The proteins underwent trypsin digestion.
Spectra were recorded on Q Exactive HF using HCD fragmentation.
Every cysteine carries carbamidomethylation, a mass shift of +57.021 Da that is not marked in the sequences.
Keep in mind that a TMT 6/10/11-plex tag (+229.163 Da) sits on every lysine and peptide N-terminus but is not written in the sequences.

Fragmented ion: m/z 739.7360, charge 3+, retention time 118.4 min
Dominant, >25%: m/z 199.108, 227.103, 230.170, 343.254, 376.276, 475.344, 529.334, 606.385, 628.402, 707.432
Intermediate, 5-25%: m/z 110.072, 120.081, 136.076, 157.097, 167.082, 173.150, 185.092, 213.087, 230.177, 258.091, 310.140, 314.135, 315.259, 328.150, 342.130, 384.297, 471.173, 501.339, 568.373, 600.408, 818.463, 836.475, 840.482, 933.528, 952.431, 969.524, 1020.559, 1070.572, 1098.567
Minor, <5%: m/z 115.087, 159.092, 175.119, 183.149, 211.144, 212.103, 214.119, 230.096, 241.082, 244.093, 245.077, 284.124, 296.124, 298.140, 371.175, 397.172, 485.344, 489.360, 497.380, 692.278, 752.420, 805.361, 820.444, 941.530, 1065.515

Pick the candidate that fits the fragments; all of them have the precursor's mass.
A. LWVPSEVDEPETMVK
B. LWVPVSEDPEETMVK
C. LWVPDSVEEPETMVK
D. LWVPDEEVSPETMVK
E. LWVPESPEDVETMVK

D = LWVPDEEVSPETMVK. Matched b and y fragment ions: 10 for A, 8 for B, 10 for C, 13 for D and 9 for E.

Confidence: 99%
Labelled peaks: 157.097 [internal SP-CO] | 159.092 [immonium W] | 167.082 [internal SP-H2O] | 185.092 [internal SP] | 199.108 [internal PE-CO] | 213.087 [internal PD] | 227.103 [internal PE] | 230.170 [tag ion] | 245.077 [internal DE] | 296.124 [internal SPE-H2O] | 310.140 [internal PET-H2O] | 314.135 [internal SPE] | 315.259 [a1] | 328.150 [internal PET] | 342.130 [internal PDE] | 343.254 [b1] | 376.276 [y1] | 471.173 [internal PDEE] | 475.344 [y2] | 501.339 [a2] | 529.334 [b2] | 600.408 [a3] | 606.385 [y3] | 628.402 [b3] | 707.432 [y4] | 818.463 [y5-H2O] | 836.475 [y5] | 840.482 [b5] | 933.528 [y6] | 941.530 [a6] | 969.524 [b6] | 1020.559 [y7] | 1070.572 [a7] | 1098.567 [b7]